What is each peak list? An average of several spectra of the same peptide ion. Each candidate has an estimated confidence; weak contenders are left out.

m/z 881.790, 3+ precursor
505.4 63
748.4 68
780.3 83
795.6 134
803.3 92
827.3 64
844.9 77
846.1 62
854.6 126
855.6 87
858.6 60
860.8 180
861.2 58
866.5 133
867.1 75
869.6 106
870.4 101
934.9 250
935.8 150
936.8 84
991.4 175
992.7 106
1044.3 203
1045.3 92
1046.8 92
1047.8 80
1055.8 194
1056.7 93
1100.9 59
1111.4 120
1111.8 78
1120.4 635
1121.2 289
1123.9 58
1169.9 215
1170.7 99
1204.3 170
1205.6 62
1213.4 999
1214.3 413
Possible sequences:
  AM[Oxidation]SVEQLTDVLISEILHGADGTSIK | 90%
PTMs: oxidation on M2
Formula: C113H191N29O41S
Calculated monoisotopic mass: 2642.3473 Da
Matched intensity: 48%
Bond coverage: 8 of 24
Organism: Rattus norvegicus
Order not shown by the fragments: A1-M2, Q6-L7, T8-D9, V10-H17, G18-D20, G21-K25
Peak annotations: 1213.4 y23^2+, 1120.4 y21^2+, 934.9 y18^2+, 1169.9 y22^2+, 1055.8 y20^2+, 991.4 b9, 1204.3 y23-H2O^2+, 1046.8 y20-H2O^2+, 780.3 y22^3+, 748.4 y8, 827.3 y16^2+, 505.4 y5

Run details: The sample was sourced from Rattus norvegicus. Fragmented by CID. Fragment masses are of low resolution, good to about 0.5 m/z.